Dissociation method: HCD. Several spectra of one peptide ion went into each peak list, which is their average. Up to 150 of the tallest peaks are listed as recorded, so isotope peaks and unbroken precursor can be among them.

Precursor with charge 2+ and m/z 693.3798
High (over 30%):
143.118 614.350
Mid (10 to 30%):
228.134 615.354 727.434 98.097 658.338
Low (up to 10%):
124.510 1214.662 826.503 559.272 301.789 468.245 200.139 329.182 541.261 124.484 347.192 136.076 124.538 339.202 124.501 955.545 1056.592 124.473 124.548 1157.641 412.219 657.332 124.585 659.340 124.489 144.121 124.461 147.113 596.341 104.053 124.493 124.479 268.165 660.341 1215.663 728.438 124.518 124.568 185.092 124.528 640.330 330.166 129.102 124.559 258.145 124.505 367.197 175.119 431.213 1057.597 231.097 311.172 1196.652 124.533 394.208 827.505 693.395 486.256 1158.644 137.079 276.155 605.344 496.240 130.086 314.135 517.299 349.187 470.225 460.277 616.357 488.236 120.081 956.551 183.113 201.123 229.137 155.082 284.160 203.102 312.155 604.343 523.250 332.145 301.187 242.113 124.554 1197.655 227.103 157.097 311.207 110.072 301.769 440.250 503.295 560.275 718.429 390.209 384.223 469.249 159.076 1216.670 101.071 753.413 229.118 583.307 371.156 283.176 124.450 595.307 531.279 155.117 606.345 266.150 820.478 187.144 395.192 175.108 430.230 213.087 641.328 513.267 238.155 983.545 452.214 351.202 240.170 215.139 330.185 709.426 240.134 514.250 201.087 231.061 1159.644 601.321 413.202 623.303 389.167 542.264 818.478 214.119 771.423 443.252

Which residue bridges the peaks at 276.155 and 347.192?
Peak-to-peak difference 71.037; matches alanine (A), residue mass 71.037.

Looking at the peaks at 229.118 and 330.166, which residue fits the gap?
Gap 101.048: threonine (T), residue mass 101.048.

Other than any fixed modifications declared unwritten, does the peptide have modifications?
Yes, this peptide has carboxymethylation on the N-terminus.

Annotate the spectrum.
129.102 (y1-18) | 130.086 (y1-17) | 147.113 (y1) | 201.123 (a2) | 229.118 (b2) | 258.145 (y2-18) | 268.165 (IPG internal) | 276.155 (y2) | 312.155 (b3-18) | 314.135 (TTE-18 internal) | 329.182 (y3-18) | 330.166 (b3) | 330.185 (y3-18 isotope) | 332.145 (TTE internal) | 339.202 (PGLA internal) | 347.192 (y3) | 389.167 (GTTE internal) | 413.202 (b4-18) | 431.213 (b4) | 443.252 (y4-17) | 460.277 (y4) | 468.245 (PGLAE internal) | 469.249 (PGLAE internal isotope) | 517.299 (y5) | 596.341 (y6-18) | 614.350 (y6) | 615.354 (y6 isotope) | 616.357 (y6 2nd isotope) | 709.426 (y7-18) | 727.434 (y7) | 728.438 (y7 isotope) | 826.503 (y8) | 827.505 (y8 isotope) | 955.545 (y9) | 956.551 (y9 isotope) | 1056.592 (y10) | 1057.597 (y10 isotope) | 1157.641 (y11) | 1158.644 (y11 isotope) | 1159.644 (y11 2nd isotope) | 1196.652 (y12-18) | 1197.655 (y12-18 isotope) | 1214.662 (y12) | 1215.663 (y12 isotope) | 1216.670 (y12 2nd isotope)

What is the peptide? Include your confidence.
- [Carboxymethyl]-IGTTEVIPGLAEK [99%]

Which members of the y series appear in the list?
y1, y2, y3, y4, y5, y6, y7, y8, y9, y10, y11 and y12.